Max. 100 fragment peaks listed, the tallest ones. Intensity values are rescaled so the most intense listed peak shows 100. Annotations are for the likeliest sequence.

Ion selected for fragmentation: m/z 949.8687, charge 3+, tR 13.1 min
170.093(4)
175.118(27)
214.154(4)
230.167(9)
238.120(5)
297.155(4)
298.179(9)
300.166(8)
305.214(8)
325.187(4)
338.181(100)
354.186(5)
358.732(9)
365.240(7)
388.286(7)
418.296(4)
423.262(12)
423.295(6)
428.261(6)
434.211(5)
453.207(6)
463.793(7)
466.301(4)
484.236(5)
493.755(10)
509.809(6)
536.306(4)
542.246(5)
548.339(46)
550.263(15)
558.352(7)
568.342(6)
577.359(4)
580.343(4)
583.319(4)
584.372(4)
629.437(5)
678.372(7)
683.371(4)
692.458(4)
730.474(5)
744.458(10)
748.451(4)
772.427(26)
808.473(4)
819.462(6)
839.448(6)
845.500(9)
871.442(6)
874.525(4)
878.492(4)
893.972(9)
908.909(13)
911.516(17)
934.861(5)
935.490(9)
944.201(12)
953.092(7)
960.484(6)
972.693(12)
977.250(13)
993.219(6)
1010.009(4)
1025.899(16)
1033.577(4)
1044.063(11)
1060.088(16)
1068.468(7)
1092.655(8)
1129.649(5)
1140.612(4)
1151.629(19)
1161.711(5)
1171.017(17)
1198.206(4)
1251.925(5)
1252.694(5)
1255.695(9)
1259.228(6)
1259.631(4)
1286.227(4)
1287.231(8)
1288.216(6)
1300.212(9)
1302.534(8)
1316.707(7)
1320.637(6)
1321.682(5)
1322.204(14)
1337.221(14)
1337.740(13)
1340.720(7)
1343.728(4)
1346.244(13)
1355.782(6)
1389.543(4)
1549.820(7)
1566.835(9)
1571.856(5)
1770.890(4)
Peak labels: 175.118 (y1+) | 338.181 (y2+) | 453.207 (y3+) | 550.263 (y4+) | 819.462 (y6+) | 548.339 (b2+) | 744.458 (b4+) | 845.500 (b5+) | 423.262 (b5++) | 1198.206 (b20++) | 1255.695 (b21++) | 1337.221 (b22++) | 960.484 (y8-NH3+) | 1571.856 (y14-H2O+) | 893.972 (y16-H2O++) | 1044.063 (y19-NH3++) | 463.793 (b6-H2O++) | 577.359 (b8-H2O++) | 944.201 (p-NH3+++) | 298.179 (internal PVT) | 428.261 (internal GTLR) | 730.474 (internal K[TMTpro]PVT) | 305.214 (whole tag)
Hits:
  DK[TMTpro]PVTVVQSIGTEVIGTLRPDYR | 0.80
  other | 0.20

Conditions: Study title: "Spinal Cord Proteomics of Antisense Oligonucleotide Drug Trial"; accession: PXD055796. This one is from Homo sapiens. Experimental condition: run type: fraction series; material: spinal cord tissue; extract: high-pH reversed-phase peptide fraction; fraction: 05. Digest: trypsin. Acquisition details: instrument Orbitrap Astral, fragmentation HCD.